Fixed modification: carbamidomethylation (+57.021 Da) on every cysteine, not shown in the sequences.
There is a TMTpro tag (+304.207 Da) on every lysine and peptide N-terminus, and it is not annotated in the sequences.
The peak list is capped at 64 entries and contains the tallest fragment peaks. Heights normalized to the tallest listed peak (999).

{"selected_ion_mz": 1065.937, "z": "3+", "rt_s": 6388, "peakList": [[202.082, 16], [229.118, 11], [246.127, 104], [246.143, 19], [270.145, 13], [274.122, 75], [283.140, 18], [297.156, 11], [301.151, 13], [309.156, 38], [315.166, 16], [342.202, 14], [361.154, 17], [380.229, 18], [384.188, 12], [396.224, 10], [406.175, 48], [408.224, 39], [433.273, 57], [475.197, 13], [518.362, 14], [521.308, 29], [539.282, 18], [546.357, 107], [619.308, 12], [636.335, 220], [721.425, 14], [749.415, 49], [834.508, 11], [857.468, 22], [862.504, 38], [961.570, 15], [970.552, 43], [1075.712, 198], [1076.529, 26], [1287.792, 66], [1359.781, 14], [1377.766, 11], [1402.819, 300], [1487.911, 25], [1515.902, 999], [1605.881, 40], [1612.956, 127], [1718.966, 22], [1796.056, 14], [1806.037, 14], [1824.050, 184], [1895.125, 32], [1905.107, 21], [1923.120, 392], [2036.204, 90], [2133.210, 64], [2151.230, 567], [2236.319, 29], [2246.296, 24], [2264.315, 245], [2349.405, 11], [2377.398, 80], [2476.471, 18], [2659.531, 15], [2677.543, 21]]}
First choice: QIPKPDDLPPNVLDLIVNSICIN
Probability correct: 0.99
Other candidates: none found
Modifications: only the fixed ones | Molecular formula: C131[13C]14H241N31[15N]4O42S | Monoisotopic mass: 3194.7870 Da | Intensity explained: 94% | Cleavages seen: 17 of 22 | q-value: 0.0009
Marked peaks:
246.143  y2
406.175  y3
433.273  b1
546.357  b2
1075.712  b4
1287.792  b6
1402.819  b7
1515.902  b8
1612.956  b9
1824.050  b11
1923.120  b12
2036.204  b13
2151.230  b14
2264.315  b15
2377.398  b16
2476.471  b17
2677.543  b19
229.118  y2-17
1806.037  b11-18
1905.107  b12-18
2133.210  b14-18
2246.296  b15-18
2659.531  b19-18
518.362  a2
1487.911  a8
1796.056  a11
1895.125  a12
2236.319  a15
2349.405  a16
202.082  internal NS
246.127  internal IC-28
274.122  internal IC
283.140  internal VNS-18
297.156  internal NSI-18
301.151  internal VNS
309.156  internal PPN
315.166  internal NSI
342.202  internal LDL
361.154  internal SIC
408.224  internal PPNV
475.197  internal NSIC
521.308  internal PPNVL
539.282  internal PNVLD
636.335  internal PPNVLD
857.468  internal PKPDD
970.552  internal PKPDDL

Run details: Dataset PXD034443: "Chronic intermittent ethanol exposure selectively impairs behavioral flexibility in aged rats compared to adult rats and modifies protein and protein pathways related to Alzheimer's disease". Taxon: Rattus norvegicus. Conditions of this sample: material: hippocampus; time: young adult (8 weeks old at start); tmt mix: ethanol gavage and water gavage rats; fraction: 16. Protein digestion was performed with trypsin. Spectra were acquired on Q Exactive HF.